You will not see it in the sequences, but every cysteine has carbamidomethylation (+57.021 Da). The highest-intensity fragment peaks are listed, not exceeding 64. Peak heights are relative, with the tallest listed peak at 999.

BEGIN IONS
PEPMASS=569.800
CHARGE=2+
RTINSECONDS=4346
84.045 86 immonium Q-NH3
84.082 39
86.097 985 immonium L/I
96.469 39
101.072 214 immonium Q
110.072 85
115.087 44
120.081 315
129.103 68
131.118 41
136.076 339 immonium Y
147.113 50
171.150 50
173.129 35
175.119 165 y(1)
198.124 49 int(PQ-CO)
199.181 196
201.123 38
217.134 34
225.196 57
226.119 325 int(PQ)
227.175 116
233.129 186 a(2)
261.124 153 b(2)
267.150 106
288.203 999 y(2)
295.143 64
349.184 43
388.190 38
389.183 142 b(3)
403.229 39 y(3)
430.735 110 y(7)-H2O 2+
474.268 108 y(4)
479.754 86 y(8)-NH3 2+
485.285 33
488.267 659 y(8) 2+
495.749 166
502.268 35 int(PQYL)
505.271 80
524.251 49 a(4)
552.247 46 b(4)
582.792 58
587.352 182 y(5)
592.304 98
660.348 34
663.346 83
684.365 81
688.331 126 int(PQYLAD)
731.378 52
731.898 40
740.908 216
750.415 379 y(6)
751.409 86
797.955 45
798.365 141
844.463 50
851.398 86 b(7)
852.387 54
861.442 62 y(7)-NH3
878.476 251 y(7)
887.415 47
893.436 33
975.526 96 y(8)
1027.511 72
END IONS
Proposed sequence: YPQYLADIR (almost certain)
PTMs: none
Calculated monoisotopic mass: 1137.5819 Da
Explained intensity: 67%
Bonds covered: 8 of 8
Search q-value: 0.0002
Protein match: Adenosylhomocysteinase (WBGene00098918, A0A454Y0T2)
Residues: 143-151
Order not fixed by the main ion series: none

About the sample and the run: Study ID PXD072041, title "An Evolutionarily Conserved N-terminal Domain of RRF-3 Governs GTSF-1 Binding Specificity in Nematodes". Species listed for the study: Caenorhabditis briggsae and Pristionchus pacificus. Experimental condition: material: whole animals (gravid adults); genotype: wild type; treatment: IgG control (rabbit IgG); time: adult; extract: immunoprecipitation. Enzyme used for proteolysis: trypsin. Peptides were fragmented with HCD and the spectra were recorded on Q Exactive Plus.